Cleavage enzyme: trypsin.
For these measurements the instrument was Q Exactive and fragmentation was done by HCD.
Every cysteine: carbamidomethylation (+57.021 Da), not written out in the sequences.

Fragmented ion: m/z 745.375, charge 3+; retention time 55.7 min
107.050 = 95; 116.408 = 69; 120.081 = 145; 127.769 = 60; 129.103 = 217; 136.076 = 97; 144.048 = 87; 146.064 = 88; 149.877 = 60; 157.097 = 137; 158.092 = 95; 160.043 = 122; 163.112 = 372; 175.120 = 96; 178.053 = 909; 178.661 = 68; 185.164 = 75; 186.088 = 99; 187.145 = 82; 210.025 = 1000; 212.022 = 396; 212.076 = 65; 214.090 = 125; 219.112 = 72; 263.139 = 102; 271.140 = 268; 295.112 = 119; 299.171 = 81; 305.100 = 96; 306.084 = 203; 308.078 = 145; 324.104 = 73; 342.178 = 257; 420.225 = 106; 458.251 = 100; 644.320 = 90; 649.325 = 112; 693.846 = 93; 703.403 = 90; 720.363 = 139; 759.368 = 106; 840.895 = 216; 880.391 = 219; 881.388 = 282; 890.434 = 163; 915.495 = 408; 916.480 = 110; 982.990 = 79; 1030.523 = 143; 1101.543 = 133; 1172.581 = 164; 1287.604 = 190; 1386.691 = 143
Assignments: 915.495 y8 | 271.140 b3 | 342.178 b4 | 129.103 a2 | 840.895 y15^2+ | 1287.604 y12 | 1172.581 y11 | 890.434 y16^2+ | 1386.691 y13 | 1030.523 y9 | 157.097 b2 | 1101.543 y10 | 759.368 y14^2+ | 458.251 y8^2+ | 136.076 imm. Y | 175.120 y1 | 158.092 y1-NH3 | 693.846 y13^2+ | 703.403 y6 | 644.320 y12^2+ | 299.171 internal-NAI
Interpretation: GVNAIVYMVDAADPDKIEASR
Assignment confidence: 99%
Runners-up: none
Formula: C96H156N26O33S
Calculated monoisotopic mass: 2233.1049 Da
Explained intensity: 36%
Backbone bonds with an ion: 14 of 20
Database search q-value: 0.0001
Measured neutral mass: 2233.103 Da
Order not fixed by the main ion series: G1-V2, P14-D15, K16-S20